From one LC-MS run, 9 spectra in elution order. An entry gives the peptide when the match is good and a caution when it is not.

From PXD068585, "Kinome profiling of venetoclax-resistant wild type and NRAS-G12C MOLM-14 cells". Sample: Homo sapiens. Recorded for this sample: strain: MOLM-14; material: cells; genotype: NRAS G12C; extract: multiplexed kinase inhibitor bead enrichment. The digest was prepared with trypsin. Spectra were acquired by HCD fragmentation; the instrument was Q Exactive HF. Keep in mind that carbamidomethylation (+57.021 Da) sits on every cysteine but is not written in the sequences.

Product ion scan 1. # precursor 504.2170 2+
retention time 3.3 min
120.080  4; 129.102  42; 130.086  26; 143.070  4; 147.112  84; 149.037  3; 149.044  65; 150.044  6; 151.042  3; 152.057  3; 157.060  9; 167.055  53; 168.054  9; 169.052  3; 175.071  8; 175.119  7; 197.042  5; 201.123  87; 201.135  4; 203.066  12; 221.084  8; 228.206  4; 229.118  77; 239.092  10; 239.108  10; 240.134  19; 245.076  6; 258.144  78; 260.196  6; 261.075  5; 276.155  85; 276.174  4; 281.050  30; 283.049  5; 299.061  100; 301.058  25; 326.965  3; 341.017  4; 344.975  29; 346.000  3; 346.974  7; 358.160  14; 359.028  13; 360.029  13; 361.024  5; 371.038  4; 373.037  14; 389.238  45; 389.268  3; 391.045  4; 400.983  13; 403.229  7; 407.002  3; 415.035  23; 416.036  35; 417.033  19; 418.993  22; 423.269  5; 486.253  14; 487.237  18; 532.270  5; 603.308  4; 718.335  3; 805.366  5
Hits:
* SDSDAEAQGK, 90%
Precursor error: -0.9 ppm
Explained intensity: 16%
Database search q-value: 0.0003
Identified fragments:
120.080  4 "?"; 129.102  42 "y(1)-H2O"; 130.086  26 "y(1)-NH3"; 143.070  4 "?"; 147.112  84 "y(1)"; 149.037  3 "?"; 149.044  65 "?"; 150.044  6 "?"; 151.042  3 "?"; 152.057  3 "?"; 157.060  9 "?"; 167.055  53 "?"; 168.054  9 "?"; 169.052  3 "?"; 175.071  8 "a(2)"; 175.119  7 "?"; 197.042  5 "?"; 201.123  87 "?"; 201.135  4 "?"; 203.066  12 "b(2)"; 221.084  8 "?"; 228.206  4 "?"; 229.118  77 "?"; 239.092  10 "?"; 239.108  10 "?"; 240.134  19 "?"; 245.076  6 "?"; 258.144  78 "?"; 260.196  6 "?"; 261.075  5 "?"; 276.155  85 "?"; 276.174  4 "?"; 281.050  30 "?"; 283.049  5 "?"; 299.061  100 "?"; 301.058  25 "?"; 326.965  3 "?"; 341.017  4 "?"; 344.975  29 "?"; 346.000  3 "?"; 346.974  7 "?"; 358.160  14 "?"; 359.028  13 "?"; 360.029  13 "?"; 361.024  5 "?"; 371.038  4 "?"; 373.037  14 "?"; 389.238  45 "?"; 389.268  3 "?"; 391.045  4 "?"; 400.983  13 "?"; 403.229  7 "y(4)"; 407.002  3 "?"; 415.035  23 "?"; 416.036  35 "?"; 417.033  19 "?"; 418.993  22 "?"; 423.269  5 "?"; 486.253  14 "?"; 487.237  18 "?"; 532.270  5 "y(5)"; 603.308  4 "y(6)"; 718.335  3 "y(7)"; 805.366  5 "y(8)"

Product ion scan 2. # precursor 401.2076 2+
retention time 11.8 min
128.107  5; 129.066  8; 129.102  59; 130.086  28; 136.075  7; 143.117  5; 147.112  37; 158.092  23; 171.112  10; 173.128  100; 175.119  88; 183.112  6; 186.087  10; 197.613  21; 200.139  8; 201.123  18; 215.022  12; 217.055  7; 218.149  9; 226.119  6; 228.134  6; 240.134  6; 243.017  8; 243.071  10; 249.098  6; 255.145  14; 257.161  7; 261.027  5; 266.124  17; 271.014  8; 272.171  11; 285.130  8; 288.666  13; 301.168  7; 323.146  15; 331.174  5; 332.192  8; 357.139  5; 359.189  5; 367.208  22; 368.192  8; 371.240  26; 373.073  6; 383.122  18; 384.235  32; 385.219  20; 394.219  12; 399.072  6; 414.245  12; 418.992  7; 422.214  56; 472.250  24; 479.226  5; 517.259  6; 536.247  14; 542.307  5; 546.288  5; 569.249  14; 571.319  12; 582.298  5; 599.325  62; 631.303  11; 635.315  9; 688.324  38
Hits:
* LGGGPSDAK, 99%
Precursor error: -2.7 ppm
Explained intensity: 22%
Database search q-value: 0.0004
Identified fragments:
128.107  5 "?"; 129.066  8 "?"; 129.102  59 "y(1)-H2O"; 130.086  28 "y(1)-NH3"; 136.075  7 "?"; 143.117  5 "a(2)"; 147.112  37 "y(1)"; 158.092  23 "?"; 171.112  10 "b(2)"; 173.128  100 "?"; 175.119  88 "?"; 183.112  6 "?"; 186.087  10 "?"; 197.613  21 "?"; 200.139  8 "a(3)"; 201.123  18 "y(2)-NH3"; 215.022  12 "?"; 217.055  7 "?"; 218.149  9 "y(2)"; 226.119  6 "?"; 228.134  6 "b(3)"; 240.134  6 "?"; 243.017  8 "?"; 243.071  10 "?"; 249.098  6 "?"; 255.145  14 "?"; 257.161  7 "?"; 261.027  5 "?"; 266.124  17 "?"; 271.014  8 "?"; 272.171  11 "?"; 285.130  8 "?"; 288.666  13 "?"; 301.168  7 "?"; 323.146  15 "?"; 331.174  5 "?"; 332.192  8 "?"; 357.139  5 "?"; 359.189  5 "?"; 367.208  22 "?"; 368.192  8 "?"; 371.240  26 "?"; 373.073  6 "?"; 383.122  18 "?"; 384.235  32 "?"; 385.219  20 "?"; 394.219  12 "?"; 399.072  6 "?"; 414.245  12 "?"; 418.992  7 "?"; 422.214  56 "?"; 472.250  24 "?"; 479.226  5 "?"; 517.259  6 "y(5)"; 536.247  14 "?"; 542.307  5 "?"; 546.288  5 "?"; 569.249  14 "?"; 571.319  12 "?"; 582.298  5 "?"; 599.325  62 "?"; 631.303  11 "y(7)"; 635.315  9 "?"; 688.324  38 "y(8)"

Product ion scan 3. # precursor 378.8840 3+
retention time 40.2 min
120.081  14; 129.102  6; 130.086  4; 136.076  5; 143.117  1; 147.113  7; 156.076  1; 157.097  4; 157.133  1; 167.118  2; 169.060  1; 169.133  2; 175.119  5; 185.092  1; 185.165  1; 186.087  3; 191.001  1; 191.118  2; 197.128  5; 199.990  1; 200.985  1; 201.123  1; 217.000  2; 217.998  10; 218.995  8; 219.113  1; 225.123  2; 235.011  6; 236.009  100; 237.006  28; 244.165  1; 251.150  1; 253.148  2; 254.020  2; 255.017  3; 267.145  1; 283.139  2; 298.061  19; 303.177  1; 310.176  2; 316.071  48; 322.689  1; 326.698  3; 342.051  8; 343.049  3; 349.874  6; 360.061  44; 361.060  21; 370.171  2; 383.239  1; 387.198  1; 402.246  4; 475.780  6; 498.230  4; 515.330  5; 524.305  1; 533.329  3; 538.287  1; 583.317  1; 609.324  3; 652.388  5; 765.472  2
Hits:
* SPGQIHLVQR, 90%
Precursor error: -0.3 ppm
Explained intensity: 11%
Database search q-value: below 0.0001
Identified fragments:
120.081  14 "?"; 129.102  6 "?"; 130.086  4 "?"; 136.076  5 "?"; 143.117  1 "?"; 147.113  7 "?"; 156.076  1 "?"; 157.097  4 "a(2)"; 157.133  1 "?"; 167.118  2 "?"; 169.060  1 "?"; 169.133  2 "?"; 175.119  5 "y(1)"; 185.092  1 "b(2)"; 185.165  1 "?"; 186.087  3 "?"; 191.001  1 "?"; 191.118  2 "?"; 197.128  5 "?"; 199.990  1 "?"; 200.985  1 "?"; 201.123  1 "?"; 217.000  2 "?"; 217.998  10 "?"; 218.995  8 "?"; 219.113  1 "?"; 225.123  2 "?"; 235.011  6 "?"; 236.009  100 "?"; 237.006  28 "?"; 244.165  1 "?"; 251.150  1 "?"; 253.148  2 "?"; 254.020  2 "?"; 255.017  3 "?"; 267.145  1 "?"; 283.139  2 "?"; 298.061  19 "?"; 303.177  1 "y(2)"; 310.176  2 "?"; 316.071  48 "?"; 322.689  1 "?"; 326.698  3 "y(5)²⁺"; 342.051  8 "?"; 343.049  3 "?"; 349.874  6 "y(9)³⁺"; 360.061  44 "?"; 361.060  21 "?"; 370.171  2 "b(4)"; 383.239  1 "y(6)²⁺"; 387.198  1 "?"; 402.246  4 "y(3)"; 475.780  6 "y(8)²⁺"; 498.230  4 "?"; 515.330  5 "y(4)"; 524.305  1 "y(9)²⁺"; 533.329  3 "?"; 538.287  1 "?"; 583.317  1 "?"; 609.324  3 "?"; 652.388  5 "y(5)"; 765.472  2 "y(6)"

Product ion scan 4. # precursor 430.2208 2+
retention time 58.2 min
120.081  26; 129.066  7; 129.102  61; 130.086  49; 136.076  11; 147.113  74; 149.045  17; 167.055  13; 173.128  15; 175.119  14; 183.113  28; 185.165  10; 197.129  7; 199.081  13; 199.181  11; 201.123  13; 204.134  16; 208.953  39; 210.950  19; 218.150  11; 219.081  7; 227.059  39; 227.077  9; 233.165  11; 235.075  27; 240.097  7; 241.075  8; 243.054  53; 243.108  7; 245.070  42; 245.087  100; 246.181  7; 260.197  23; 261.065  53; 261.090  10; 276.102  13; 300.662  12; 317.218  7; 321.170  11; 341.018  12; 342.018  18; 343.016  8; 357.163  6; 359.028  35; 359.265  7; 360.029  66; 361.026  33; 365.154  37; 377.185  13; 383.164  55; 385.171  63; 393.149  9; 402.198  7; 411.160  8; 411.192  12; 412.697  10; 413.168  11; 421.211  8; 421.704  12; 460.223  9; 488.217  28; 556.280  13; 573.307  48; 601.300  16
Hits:
* (pyro)-QVSNMVAK, 90%
Precursor error: +0.1 ppm
Explained intensity: 18%
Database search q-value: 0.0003
Identified fragments:
120.081  26 "?"; 129.066  7 "?"; 129.102  61 "y(1)-H2O"; 130.086  49 "y(1)-NH3"; 136.076  11 "?"; 147.113  74 "y(1)"; 149.045  17 "?"; 167.055  13 "?"; 173.128  15 "?"; 175.119  14 "?"; 183.113  28 "a(2)"; 185.165  10 "?"; 197.129  7 "?"; 199.081  13 "?"; 199.181  11 "?"; 201.123  13 "y(2)-NH3"; 204.134  16 "?"; 208.953  39 "?"; 210.950  19 "?"; 218.150  11 "y(2)"; 219.081  7 "?"; 227.059  39 "?"; 227.077  9 "?"; 233.165  11 "?"; 235.075  27 "?"; 240.097  7 "?"; 241.075  8 "?"; 243.054  53 "?"; 243.108  7 "?"; 245.070  42 "?"; 245.087  100 "?"; 246.181  7 "?"; 260.197  23 "?"; 261.065  53 "?"; 261.090  10 "?"; 276.102  13 "?"; 300.662  12 "?"; 317.218  7 "y(3)"; 321.170  11 "?"; 341.018  12 "?"; 342.018  18 "?"; 343.016  8 "?"; 357.163  6 "?"; 359.028  35 "?"; 359.265  7 "?"; 360.029  66 "?"; 361.026  33 "?"; 365.154  37 "?"; 377.185  13 "?"; 383.164  55 "?"; 385.171  63 "?"; 393.149  9 "?"; 402.198  7 "?"; 411.160  8 "?"; 411.192  12 "?"; 412.697  10 "?"; 413.168  11 "?"; 421.211  8 "parent-H2O²⁺"; 421.704  12 "parent-NH3²⁺"; 460.223  9 "?"; 488.217  28 "?"; 556.280  13 "?"; 573.307  48 "?"; 601.300  16 "?"

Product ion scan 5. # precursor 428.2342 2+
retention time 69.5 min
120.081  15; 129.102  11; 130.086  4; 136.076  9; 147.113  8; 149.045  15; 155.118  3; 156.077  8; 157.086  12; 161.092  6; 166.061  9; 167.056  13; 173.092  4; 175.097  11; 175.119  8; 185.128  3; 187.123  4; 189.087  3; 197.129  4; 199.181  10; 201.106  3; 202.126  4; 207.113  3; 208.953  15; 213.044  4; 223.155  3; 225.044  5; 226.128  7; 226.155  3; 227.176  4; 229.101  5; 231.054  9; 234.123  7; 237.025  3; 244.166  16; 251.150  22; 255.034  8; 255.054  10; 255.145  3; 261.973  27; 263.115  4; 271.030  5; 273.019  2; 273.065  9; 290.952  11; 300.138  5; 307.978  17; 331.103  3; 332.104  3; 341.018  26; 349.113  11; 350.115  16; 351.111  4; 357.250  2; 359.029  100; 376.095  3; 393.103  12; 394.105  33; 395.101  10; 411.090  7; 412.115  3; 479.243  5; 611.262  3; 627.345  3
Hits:
* TSFYLPK, 90%
Precursor error: +0.0 ppm
Explained intensity: 12%
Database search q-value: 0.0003
Identified fragments:
120.081  15 "imm(F)"; 129.102  11 "y(1)-H2O"; 130.086  4 "y(1)-NH3"; 136.076  9 "imm(Y)"; 147.113  8 "y(1)"; 149.045  15 "?"; 155.118  3 "?"; 156.077  8 "?"; 157.086  12 "?"; 161.092  6 "a(2)"; 166.061  9 "?"; 167.056  13 "?"; 173.092  4 "?"; 175.097  11 "?"; 175.119  8 "?"; 185.128  3 "?"; 187.123  4 "?"; 189.087  3 "b(2)"; 197.129  4 "?"; 199.181  10 "?"; 201.106  3 "?"; 202.126  4 "?"; 207.113  3 "?"; 208.953  15 "?"; 213.044  4 "?"; 223.155  3 "?"; 225.044  5 "?"; 226.128  7 "?"; 226.155  3 "y(2)-H2O"; 227.176  4 "?"; 229.101  5 "?"; 231.054  9 "?"; 234.123  7 "?"; 237.025  3 "?"; 244.166  16 "y(2)"; 251.150  22 "?"; 255.034  8 "?"; 255.054  10 "?"; 255.145  3 "?"; 261.973  27 "?"; 263.115  4 "?"; 271.030  5 "?"; 273.019  2 "?"; 273.065  9 "?"; 290.952  11 "?"; 300.138  5 "?"; 307.978  17 "?"; 331.103  3 "?"; 332.104  3 "?"; 341.018  26 "?"; 349.113  11 "?"; 350.115  16 "?"; 351.111  4 "?"; 357.250  2 "y(3)"; 359.029  100 "?"; 376.095  3 "?"; 393.103  12 "?"; 394.105  33 "?"; 395.101  10 "?"; 411.090  7 "?"; 412.115  3 "?"; 479.243  5 "?"; 611.262  3 "?"; 627.345  3 "?"

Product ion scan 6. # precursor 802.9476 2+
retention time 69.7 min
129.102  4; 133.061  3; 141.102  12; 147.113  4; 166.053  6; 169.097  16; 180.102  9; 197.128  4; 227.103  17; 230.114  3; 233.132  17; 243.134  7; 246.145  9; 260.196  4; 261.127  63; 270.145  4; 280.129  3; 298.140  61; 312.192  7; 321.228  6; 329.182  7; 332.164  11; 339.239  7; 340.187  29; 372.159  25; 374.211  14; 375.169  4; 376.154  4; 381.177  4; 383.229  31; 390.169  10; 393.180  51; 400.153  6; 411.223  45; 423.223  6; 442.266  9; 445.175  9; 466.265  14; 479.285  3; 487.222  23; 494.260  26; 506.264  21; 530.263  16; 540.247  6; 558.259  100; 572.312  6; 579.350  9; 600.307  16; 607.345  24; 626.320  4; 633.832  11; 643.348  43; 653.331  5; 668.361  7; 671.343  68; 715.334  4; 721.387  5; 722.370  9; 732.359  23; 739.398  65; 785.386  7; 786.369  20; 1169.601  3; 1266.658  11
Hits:
* KPLPPTPEEDQILK, 90%
Precursor error: -0.9 ppm
Explained intensity: 5%
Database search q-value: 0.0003
Identified fragments:
129.102  4 "y(1)-H2O"; 133.061  3 "?"; 141.102  12 "?"; 147.113  4 "y(1)"; 166.053  6 "?"; 169.097  16 "?"; 180.102  9 "?"; 197.128  4 "?"; 227.103  17 "?"; 230.114  3 "?"; 233.132  17 "?"; 243.134  7 "?"; 246.145  9 "?"; 260.196  4 "y(2)"; 261.127  63 "?"; 270.145  4 "?"; 280.129  3 "?"; 298.140  61 "?"; 312.192  7 "?"; 321.228  6 "b(3)-H2O"; 329.182  7 "?"; 332.164  11 "?"; 339.239  7 "b(3)"; 340.187  29 "?"; 372.159  25 "?"; 374.211  14 "?"; 375.169  4 "?"; 376.154  4 "?"; 381.177  4 "?"; 383.229  31 "?"; 390.169  10 "?"; 393.180  51 "?"; 400.153  6 "?"; 411.223  45 "?"; 423.223  6 "?"; 442.266  9 "?"; 445.175  9 "?"; 466.265  14 "?"; 479.285  3 "?"; 487.222  23 "?"; 494.260  26 "?"; 506.264  21 "?"; 530.263  16 "?"; 540.247  6 "?"; 558.259  100 "?"; 572.312  6 "?"; 579.350  9 "?"; 600.307  16 "?"; 607.345  24 "?"; 626.320  4 "?"; 633.832  11 "y(11)²⁺"; 643.348  43 "?"; 653.331  5 "?"; 668.361  7 "?"; 671.343  68 "?"; 715.334  4 "?"; 721.387  5 "b(13)-NH3²⁺"; 722.370  9 "?"; 732.359  23 "?"; 739.398  65 "?"; 785.386  7 "?"; 786.369  20 "?"; 1169.601  3 "y(10)"; 1266.658  11 "y(11)"

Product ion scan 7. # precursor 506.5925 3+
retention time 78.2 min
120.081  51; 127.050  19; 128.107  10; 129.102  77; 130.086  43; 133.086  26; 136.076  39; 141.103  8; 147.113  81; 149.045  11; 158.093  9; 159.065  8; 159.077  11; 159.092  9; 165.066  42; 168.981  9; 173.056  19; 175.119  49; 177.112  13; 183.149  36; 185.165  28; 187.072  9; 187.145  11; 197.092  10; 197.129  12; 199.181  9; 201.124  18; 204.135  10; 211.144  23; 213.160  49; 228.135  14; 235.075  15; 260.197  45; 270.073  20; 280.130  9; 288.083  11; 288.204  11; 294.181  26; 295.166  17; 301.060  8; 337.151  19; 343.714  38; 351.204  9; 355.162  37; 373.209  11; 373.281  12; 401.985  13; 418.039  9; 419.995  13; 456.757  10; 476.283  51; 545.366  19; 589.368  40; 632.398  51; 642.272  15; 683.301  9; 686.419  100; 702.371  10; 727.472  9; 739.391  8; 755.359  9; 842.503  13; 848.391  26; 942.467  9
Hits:
* VQTGEEGMPLSTIR, 90%
Precursor error: +0.1 ppm
Explained intensity: 22%
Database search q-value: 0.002
Identified fragments:
120.081  51 "?"; 127.050  19 "?"; 128.107  10 "?"; 129.102  77 "?"; 130.086  43 "?"; 133.086  26 "?"; 136.076  39 "?"; 141.103  8 "?"; 147.113  81 "?"; 149.045  11 "?"; 158.093  9 "y(1)-NH3"; 159.065  8 "?"; 159.077  11 "?"; 159.092  9 "?"; 165.066  42 "?"; 168.981  9 "?"; 173.056  19 "?"; 175.119  49 "y(1)"; 177.112  13 "?"; 183.149  36 "?"; 185.165  28 "?"; 187.072  9 "?"; 187.145  11 "?"; 197.092  10 "?"; 197.129  12 "?"; 199.181  9 "?"; 201.124  18 "?"; 204.135  10 "?"; 211.144  23 "?"; 213.160  49 "?"; 228.135  14 "b(2)"; 235.075  15 "?"; 260.197  45 "?"; 270.073  20 "?"; 280.130  9 "?"; 288.083  11 "?"; 288.204  11 "y(2)"; 294.181  26 "?"; 295.166  17 "?"; 301.060  8 "?"; 337.151  19 "?"; 343.714  38 "y(6)²⁺"; 351.204  9 "?"; 355.162  37 "?"; 373.209  11 "?"; 373.281  12 "?"; 401.985  13 "?"; 418.039  9 "?"; 419.995  13 "?"; 456.757  10 "?"; 476.283  51 "y(4)"; 545.366  19 "?"; 589.368  40 "y(5)"; 632.398  51 "?"; 642.272  15 "?"; 683.301  9 "b(7)-H2O"; 686.419  100 "y(6)"; 702.371  10 "?"; 727.472  9 "?"; 739.391  8 "?"; 755.359  9 "?"; 842.503  13 "?"; 848.391  26 "?"; 942.467  9 "?"

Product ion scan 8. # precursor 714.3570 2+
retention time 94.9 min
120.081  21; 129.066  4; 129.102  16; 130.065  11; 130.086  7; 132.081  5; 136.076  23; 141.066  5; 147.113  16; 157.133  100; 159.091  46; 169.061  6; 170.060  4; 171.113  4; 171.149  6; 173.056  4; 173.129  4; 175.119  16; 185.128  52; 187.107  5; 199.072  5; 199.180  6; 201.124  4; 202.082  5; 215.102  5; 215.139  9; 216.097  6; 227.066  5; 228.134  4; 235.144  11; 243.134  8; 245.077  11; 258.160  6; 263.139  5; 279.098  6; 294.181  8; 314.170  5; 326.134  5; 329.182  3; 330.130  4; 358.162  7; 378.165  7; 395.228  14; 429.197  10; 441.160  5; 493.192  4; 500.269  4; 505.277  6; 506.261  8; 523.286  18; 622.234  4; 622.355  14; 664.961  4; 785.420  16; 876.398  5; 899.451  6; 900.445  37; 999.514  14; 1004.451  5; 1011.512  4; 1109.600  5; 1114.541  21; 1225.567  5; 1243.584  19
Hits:
* ALEDVDYVQTFK, 99%
Precursor error: +1.0 ppm
Explained intensity: 73%
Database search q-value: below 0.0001
Identified fragments:
120.081  21 "imm(F)"; 129.066  4 "?"; 129.102  16 "y(1)-H2O"; 130.065  11 "?"; 130.086  7 "y(1)-NH3"; 132.081  5 "?"; 136.076  23 "imm(Y)"; 141.066  5 "?"; 147.113  16 "y(1)"; 157.133  100 "a(2)"; 159.091  46 "?"; 169.061  6 "?"; 170.060  4 "?"; 171.113  4 "?"; 171.149  6 "?"; 173.056  4 "?"; 173.129  4 "?"; 175.119  16 "?"; 185.128  52 "b(2)"; 187.107  5 "int. DV-CO"; 199.072  5 "?"; 199.180  6 "?"; 201.124  4 "?"; 202.082  5 "?"; 215.102  5 "int. DV"; 215.139  9 "int. LE-CO"; 216.097  6 "?"; 227.066  5 "int. ED-H2O"; 228.134  4 "int. VQ"; 235.144  11 "int. YV-CO"; 243.134  8 "int. LE"; 245.077  11 "int. ED"; 258.160  6 "?"; 263.139  5 "int. YV"; 279.098  6 "int. DY"; 294.181  8 "y(2)"; 314.170  5 "b(3)"; 326.134  5 "?"; 329.182  3 "int. VQT"; 330.130  4 "int. DVD"; 358.162  7 "int. LED"; 378.165  7 "int. VDY"; 395.228  14 "y(3)"; 429.197  10 "b(4)"; 441.160  5 "?"; 493.192  4 "int. DVDY"; 500.269  4 "?"; 505.277  6 "y(4)-H2O"; 506.261  8 "y(4)-NH3"; 523.286  18 "y(4)"; 622.234  4 "?"; 622.355  14 "y(5)"; 664.961  4 "?"; 785.420  16 "y(6)"; 876.398  5 "?"; 899.451  6 "?"; 900.445  37 "y(7)"; 999.514  14 "y(8)"; 1004.451  5 "?"; 1011.512  4 "?"; 1109.600  5 "?"; 1114.541  21 "y(9)"; 1225.567  5 "y(10)-H2O"; 1243.584  19 "y(10)"

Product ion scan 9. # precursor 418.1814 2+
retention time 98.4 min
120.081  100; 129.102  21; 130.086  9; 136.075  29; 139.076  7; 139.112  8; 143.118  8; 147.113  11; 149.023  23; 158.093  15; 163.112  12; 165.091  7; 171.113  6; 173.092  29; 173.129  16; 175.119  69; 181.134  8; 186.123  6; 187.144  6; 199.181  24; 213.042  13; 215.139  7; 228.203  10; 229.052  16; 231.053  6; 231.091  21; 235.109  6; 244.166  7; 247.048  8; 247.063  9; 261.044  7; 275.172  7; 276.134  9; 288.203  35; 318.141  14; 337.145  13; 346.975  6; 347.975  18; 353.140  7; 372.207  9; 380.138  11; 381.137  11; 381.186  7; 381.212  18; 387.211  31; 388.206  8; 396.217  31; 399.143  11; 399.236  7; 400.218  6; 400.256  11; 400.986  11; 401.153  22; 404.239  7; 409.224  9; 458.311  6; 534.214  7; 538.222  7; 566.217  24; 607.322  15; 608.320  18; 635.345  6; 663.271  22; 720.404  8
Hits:
* (pyro)-QMHWPPG, 80%
* none of these, 20%
Identified fragments:
120.081  100 "?"; 129.102  21 "?"; 130.086  9 "?"; 136.075  29 "?"; 139.076  7 "?"; 139.112  8 "?"; 143.118  8 "?"; 147.113  11 "?"; 149.023  23 "?"; 158.093  15 "?"; 163.112  12 "?"; 165.091  7 "?"; 171.113  6 "?"; 173.092  29 "y(2)"; 173.129  16 "?"; 175.119  69 "?"; 181.134  8 "?"; 186.123  6 "?"; 187.144  6 "?"; 199.181  24 "?"; 213.042  13 "?"; 215.139  7 "?"; 228.203  10 "?"; 229.052  16 "?"; 231.053  6 "?"; 231.091  21 "?"; 235.109  6 "?"; 244.166  7 "?"; 247.048  8 "?"; 247.063  9 "?"; 261.044  7 "?"; 275.172  7 "?"; 276.134  9 "?"; 288.203  35 "?"; 318.141  14 "?"; 337.145  13 "?"; 346.975  6 "?"; 347.975  18 "?"; 353.140  7 "?"; 372.207  9 "?"; 380.138  11 "b(3)"; 381.137  11 "?"; 381.186  7 "?"; 381.212  18 "?"; 387.211  31 "?"; 388.206  8 "?"; 396.217  31 "?"; 399.143  11 "?"; 399.236  7 "?"; 400.218  6 "?"; 400.256  11 "?"; 400.986  11 "?"; 401.153  22 "?"; 404.239  7 "?"; 409.224  9 "?"; 458.311  6 "?"; 534.214  7 "?"; 538.222  7 "a(4)"; 566.217  24 "b(4)"; 607.322  15 "?"; 608.320  18 "?"; 635.345  6 "?"; 663.271  22 "b(5)"; 720.404  8 "?"